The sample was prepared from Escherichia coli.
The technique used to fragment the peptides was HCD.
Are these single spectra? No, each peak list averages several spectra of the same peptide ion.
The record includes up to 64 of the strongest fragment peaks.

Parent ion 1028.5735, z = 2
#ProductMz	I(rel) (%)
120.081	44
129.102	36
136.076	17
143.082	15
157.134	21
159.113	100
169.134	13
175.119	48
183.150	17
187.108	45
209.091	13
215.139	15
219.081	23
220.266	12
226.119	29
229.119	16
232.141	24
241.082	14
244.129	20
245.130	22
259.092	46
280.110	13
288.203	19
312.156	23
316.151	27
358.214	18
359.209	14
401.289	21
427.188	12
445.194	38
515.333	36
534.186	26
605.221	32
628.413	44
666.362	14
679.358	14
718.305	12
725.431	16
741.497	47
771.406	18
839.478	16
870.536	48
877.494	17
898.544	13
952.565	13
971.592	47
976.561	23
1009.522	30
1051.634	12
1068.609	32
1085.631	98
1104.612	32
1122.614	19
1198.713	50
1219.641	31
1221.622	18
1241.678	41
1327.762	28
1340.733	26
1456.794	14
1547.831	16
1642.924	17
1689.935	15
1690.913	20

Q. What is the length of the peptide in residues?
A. Length: 17 residues.

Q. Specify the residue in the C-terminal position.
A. Arginine (R)

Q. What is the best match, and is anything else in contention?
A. REKSVEELNTELLNLLR
Confidence: very high, 99%

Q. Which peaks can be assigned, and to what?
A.
y1	175.119
y2	288.203
int(SVE)	316.151
y3	401.289
int(SVEE)	445.194
y4	515.333
y5	628.413
y6	741.497
b13++	771.406
y7	870.536
y15-NH3++	877.494
y8	971.592
y9-NH3	1068.609
y9	1085.631
y10	1198.713
y11	1327.762
y12	1456.794
y14	1642.924

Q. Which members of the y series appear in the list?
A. y1, y2, y3, y4, y5, y6, y7, y8, y9, y10, y11, y12 and y14.

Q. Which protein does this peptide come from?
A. Large ribosomal subunit protein uL29 (rpmC, P0A7M6), residues 7 to 23.

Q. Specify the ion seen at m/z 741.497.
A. m/z 741.497 represents y6, namely the last 6 residues (LLNLLR), charge 1+.

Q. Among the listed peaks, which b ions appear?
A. b13.